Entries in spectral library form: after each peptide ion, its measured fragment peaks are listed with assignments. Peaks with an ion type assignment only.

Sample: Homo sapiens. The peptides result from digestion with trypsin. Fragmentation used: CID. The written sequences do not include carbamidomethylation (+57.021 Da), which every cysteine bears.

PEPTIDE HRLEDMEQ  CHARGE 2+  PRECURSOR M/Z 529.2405
84.044 17 immonium E-18
102.054 5 immonium E
104.053 8 immonium M
110.071 10 immonium H
130.050 17 y1-17
147.077 100 y1
258.110 24 y2-18
268.647 9 b4^2+
326.162 18 b5^2+
382.681 13 b6-18^2+
389.146 5 y3-18
391.685 12 b6^2+
407.159 5 y3
407.250 8 b3
456.205 44 b7^2+
520.233 34 prec-18^2+
651.316 8 b5
782.357 30 b6
883.406 10 a7
911.405 33 b7
920.423 6 y7
Estimated confidence: high

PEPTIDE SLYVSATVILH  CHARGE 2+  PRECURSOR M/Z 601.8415
72.082 16 immonium V
74.061 8 immonium T
86.097 36 immonium L/I
136.076 91 immonium Y
137.081 9 immonium Y isotope
156.078 44 y1
173.129 85 a2
201.124 41 b2
235.145 43 int. YV-28
263.142 39 int. YV
269.161 35 y2
364.186 72 b3
427.289 15 int. TVIL
463.256 20 b4
481.309 23 y4
492.783 12 y9-18^2+
501.790 21 y9^2+
582.366 40 y5
593.318 19 prec-17^2+
653.397 37 y6
722.417 9 y7-18
740.436 100 y7
839.500 48 y8
1002.565 36 y9
Estimated confidence: very high